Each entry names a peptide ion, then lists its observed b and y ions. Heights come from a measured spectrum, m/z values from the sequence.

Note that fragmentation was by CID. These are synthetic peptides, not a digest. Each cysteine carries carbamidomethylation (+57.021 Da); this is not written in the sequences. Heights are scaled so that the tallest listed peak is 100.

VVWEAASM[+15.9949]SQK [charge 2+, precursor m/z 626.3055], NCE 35
199.144 (rel. 4) = b(2);
275.171 (rel. 2) = y(2);
362.203 (rel. 15) = y(3);
385.223 (rel. 8) = b(3);
509.239 (rel. 15) = y(4);
514.266 (rel. 14) = b(4);
527.237 (rel. 100) = y(9)^2;
576.771 (rel. 3) = y(10)^2;
585.303 (rel. 19) = b(5);
596.271 (rel. 35) = y(5);
656.340 (rel. 20) = b(6);
667.308 (rel. 34) = y(6);
738.345 (rel. 38) = y(7);
743.372 (rel. 4) = b(7);
867.388 (rel. 17) = y(8);
890.408 (rel. 10) = b(8);
977.440 (rel. 3) = b(9);
1053.467 (rel. 23) = y(9);
1105.498 (rel. 9) = b(10)

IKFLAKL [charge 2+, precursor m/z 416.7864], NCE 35
132.102 (rel. 5) = y(1);
242.186 (rel. 21) = b(2);
260.197 (rel. 5) = y(2);
331.234 (rel. 7) = y(3);
351.239 (rel. 16) = b(6)^2;
360.244 (rel. 33) = y(6)^2;
389.255 (rel. 11) = b(3);
444.318 (rel. 9) = y(4);
502.339 (rel. 4) = b(4);
573.376 (rel. 8) = b(5);
591.386 (rel. 100) = y(5);
701.471 (rel. 13) = b(6);
719.481 (rel. 12) = y(6)

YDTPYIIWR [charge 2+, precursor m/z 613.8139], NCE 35
279.098 (rel. 33) = b(2);
361.198 (rel. 33) = y(2);
380.145 (rel. 37) = b(3);
424.245 (rel. 15) = y(6)^2;
474.282 (rel. 78) = y(3);
587.366 (rel. 11) = y(4);
750.430 (rel. 11) = y(5);
753.345 (rel. 11) = b(6);
847.482 (rel. 100) = y(6);
866.429 (rel. 15) = b(7);
948.530 (rel. 37) = y(7)

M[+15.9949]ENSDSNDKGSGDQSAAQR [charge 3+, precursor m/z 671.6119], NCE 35
277.085 (rel. 9) = b(2);
303.178 (rel. 2) = y(2);
330.675 (rel. 1) = y(6)^2;
374.215 (rel. 10) = y(3);
391.128 (rel. 7) = b(3);
445.252 (rel. 13) = y(4);
460.215 (rel. 2) = y(9)^2;
478.160 (rel. 4) = b(4);
488.726 (rel. 3) = y(10)^2;
532.284 (rel. 23) = y(5);
552.773 (rel. 8) = y(11)^2;
591.222 (rel. 5) = b(11)^2;
593.187 (rel. 8) = b(5);
610.287 (rel. 10) = y(12)^2;
619.733 (rel. 2) = b(12)^2;
660.342 (rel. 45) = y(6);
710.824 (rel. 19) = y(14)^2;
741.276 (rel. 6) = b(14)^2;
768.338 (rel. 30) = y(15)^2;
775.369 (rel. 5) = y(7);
784.792 (rel. 3) = b(15)^2;
794.262 (rel. 3) = b(7);
811.854 (rel. 57) = y(16)^2;
820.310 (rel. 2) = b(16)^2;
832.391 (rel. 11) = y(8);
855.829 (rel. 1) = b(17)^2;
868.875 (rel. 100) = y(17)^2;
909.289 (rel. 4) = b(8);
919.423 (rel. 3) = y(9);
933.396 (rel. 10) = y(18)^2;
976.444 (rel. 11) = y(10);
1037.384 (rel. 2) = b(9)

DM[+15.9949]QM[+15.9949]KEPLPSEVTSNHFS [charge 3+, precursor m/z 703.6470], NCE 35
253.118 (rel. 2) = y(2);
263.070 (rel. 1) = b(2);
296.130 (rel. 2) = y(5)^2;
390.177 (rel. 2) = y(3);
391.128 (rel. 1) = b(3);
398.154 (rel. 2) = b(6)^2;
446.681 (rel. 14) = b(7)^2;
503.223 (rel. 45) = b(8)^2;
504.220 (rel. 8) = y(4);
538.164 (rel. 5) = b(4);
551.749 (rel. 8) = b(9)^2;
552.751 (rel. 100) = y(10)^2;
591.252 (rel. 14) = y(5);
595.265 (rel. 6) = b(10)^2;
609.293 (rel. 1) = y(11)^2;
657.820 (rel. 9) = y(12)^2;
659.786 (rel. 23) = b(11)^2;
666.259 (rel. 5) = b(5);
692.300 (rel. 31) = y(6);
709.321 (rel. 1) = b(12)^2;
759.844 (rel. 17) = b(13)^2;
786.389 (rel. 4) = y(14)^2;
791.368 (rel. 14) = y(7);
795.301 (rel. 12) = b(6);
803.360 (rel. 2) = b(14)^2;
860.382 (rel. 5) = b(15)^2;
920.411 (rel. 7) = y(8);
923.936 (rel. 6) = y(16)^2;
928.911 (rel. 13) = b(16)^2;
1002.445 (rel. 5) = b(17)^2;
1005.438 (rel. 74) = b(8);
1007.443 (rel. 14) = y(9);
1104.496 (rel. 37) = y(10)

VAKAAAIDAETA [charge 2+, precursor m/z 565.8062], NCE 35
191.103 (rel. 11) = y(2);
320.145 (rel. 3) = y(3);
370.245 (rel. 5) = b(4);
370.719 (rel. 4) = b(8)^2;
391.182 (rel. 7) = y(4);
406.237 (rel. 3) = b(9)^2;
441.282 (rel. 23) = b(5);
470.759 (rel. 16) = b(10)^2;
480.753 (rel. 3) = y(10)^2;
506.209 (rel. 42) = y(5);
512.319 (rel. 36) = b(6);
516.272 (rel. 1) = y(11)^2;
521.282 (rel. 51) = b(11)^2;
619.293 (rel. 11) = y(6);
625.403 (rel. 100) = b(7);
690.330 (rel. 7) = y(7);
740.430 (rel. 18) = b(8);
761.368 (rel. 3) = y(8);
811.467 (rel. 12) = b(9);
832.405 (rel. 4) = y(9);
940.510 (rel. 48) = b(10);
960.500 (rel. 5) = y(10)

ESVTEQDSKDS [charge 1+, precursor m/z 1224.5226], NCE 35
417.198 (rel. 1) = b(4);
436.204 (rel. 11) = y(4);
546.241 (rel. 3) = b(5);
551.231 (rel. 8) = y(5);
679.289 (rel. 6) = y(6);
789.326 (rel. 4) = b(7);
808.332 (rel. 7) = y(7);
876.358 (rel. 5) = b(8);
909.380 (rel. 14) = y(8);
1004.453 (rel. 2) = b(9);
1008.448 (rel. 5) = y(9);
1095.480 (rel. 14) = y(10);
1119.480 (rel. 100) = b(10)

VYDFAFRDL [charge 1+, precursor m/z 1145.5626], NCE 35
596.271 (rel. 2) = b(5);
621.336 (rel. 2) = y(5);
743.340 (rel. 3) = b(6);
768.404 (rel. 100) = y(6);
883.431 (rel. 5) = y(7);
899.441 (rel. 11) = b(7);
1014.468 (rel. 26) = b(8)

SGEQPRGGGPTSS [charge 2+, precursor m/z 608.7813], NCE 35
274.103 (rel. 11) = b(3);
385.183 (rel. 3) = b(8)^2;
391.182 (rel. 5) = y(4);
402.162 (rel. 22) = b(4);
408.204 (rel. 1) = y(9)^2;
448.204 (rel. 4) = y(5);
462.220 (rel. 3) = b(10)^2;
472.233 (rel. 10) = y(10)^2;
499.215 (rel. 3) = b(5);
505.225 (rel. 2) = y(6);
512.744 (rel. 42) = b(11)^2;
536.755 (rel. 12) = y(11)^2;
556.260 (rel. 62) = b(12)^2;
562.247 (rel. 7) = y(7);
565.265 (rel. 2) = y(12)^2;
655.316 (rel. 10) = b(6);
712.337 (rel. 3) = b(7);
718.348 (rel. 3) = y(8);
769.359 (rel. 6) = b(8);
815.401 (rel. 100) = y(9);
826.380 (rel. 12) = b(9);
923.433 (rel. 1) = b(10);
943.459 (rel. 8) = y(10);
1024.481 (rel. 11) = b(11)

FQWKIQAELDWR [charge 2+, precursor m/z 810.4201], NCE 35
276.134 (rel. 10) = b(2);
361.198 (rel. 100) = y(2);
459.227 (rel. 1) = y(7)^2;
462.214 (rel. 13) = b(3);
476.225 (rel. 7) = y(3);
572.811 (rel. 3) = b(9)^2;
579.817 (rel. 5) = y(9)^2;
589.309 (rel. 11) = y(4);
590.309 (rel. 12) = b(4);
630.325 (rel. 2) = b(10)^2;
672.857 (rel. 45) = y(10)^2;
703.393 (rel. 27) = b(5);
718.352 (rel. 14) = y(5);
723.364 (rel. 3) = b(11)^2;
736.886 (rel. 6) = y(11)^2;
789.389 (rel. 34) = y(6);
831.451 (rel. 7) = b(6);
902.488 (rel. 8) = b(7);
917.448 (rel. 48) = y(7);
1030.532 (rel. 69) = y(8);
1031.531 (rel. 48) = b(8);
1144.615 (rel. 6) = b(9);
1158.627 (rel. 19) = y(9);
1259.642 (rel. 84) = b(10);
1344.706 (rel. 19) = y(10);
1445.721 (rel. 5) = b(11)

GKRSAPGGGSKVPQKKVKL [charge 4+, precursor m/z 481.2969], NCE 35
250.651 (rel. 5) = b(5)^2;
260.197 (rel. 5) = y(2);
299.177 (rel. 19) = b(6)^2;
313.883 (rel. 7) = y(8)^3;
327.688 (rel. 12) = b(7)^2;
342.225 (rel. 7) = b(3);
356.198 (rel. 17) = b(8)^2;
359.265 (rel. 7) = y(3);
361.540 (rel. 10) = b(12)^3;
372.261 (rel. 5) = y(6)^2;
384.709 (rel. 7) = b(9)^2;
385.592 (rel. 5) = y(10)^3;
393.891 (rel. 7) = b(13)^3;
404.599 (rel. 14) = y(11)^3;
420.787 (rel. 52) = y(7)^2;
423.606 (rel. 21) = y(12)^3;
428.225 (rel. 14) = b(10)^2;
429.257 (rel. 5) = b(4);
436.577 (rel. 12) = b(14)^3;
442.614 (rel. 7) = y(13)^3;
470.321 (rel. 38) = y(8)^2;
474.965 (rel. 100) = y(14)^3;
487.360 (rel. 5) = y(4);
492.273 (rel. 17) = b(11)^2;
498.644 (rel. 2) = y(15)^3;
500.294 (rel. 71) = b(5);
521.974 (rel. 14) = b(16)^3;
527.654 (rel. 10) = y(16)^3;
534.369 (rel. 12) = y(9)^2;
541.807 (rel. 50) = b(12)^2;
554.997 (rel. 36) = b(17)^3;
577.885 (rel. 12) = y(10)^2;
579.688 (rel. 12) = y(17)^3;
590.333 (rel. 7) = b(13)^2;
597.695 (rel. 81) = b(18)^3;
606.395 (rel. 14) = y(11)^2;
615.455 (rel. 14) = y(5);
622.386 (rel. 7) = y(18)^3;
634.906 (rel. 33) = y(12)^2;
654.368 (rel. 24) = b(7);
663.417 (rel. 74) = y(13)^2;
711.943 (rel. 21) = y(14)^2;
718.410 (rel. 7) = b(15)^2;
840.567 (rel. 14) = y(7)

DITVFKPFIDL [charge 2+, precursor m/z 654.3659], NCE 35
229.118 (rel. 11) = b(2);
247.129 (rel. 20) = y(2);
330.166 (rel. 12) = b(3);
360.213 (rel. 2) = y(3);
401.229 (rel. 3) = b(7)^2;
429.234 (rel. 20) = b(4);
474.763 (rel. 4) = b(8)^2;
489.787 (rel. 2) = y(8)^2;
507.281 (rel. 3) = y(4);
531.305 (rel. 10) = b(9)^2;
540.310 (rel. 21) = y(9)^2;
576.303 (rel. 20) = b(5);
588.819 (rel. 48) = b(10)^2;
596.852 (rel. 5) = y(10)^2;
604.334 (rel. 24) = y(5);
704.398 (rel. 6) = b(6);
732.429 (rel. 24) = y(6);
879.497 (rel. 100) = y(7);
948.519 (rel. 13) = b(8);
978.566 (rel. 15) = y(8);
1061.603 (rel. 56) = b(9);
1079.614 (rel. 25) = y(9);
1176.630 (rel. 13) = b(10)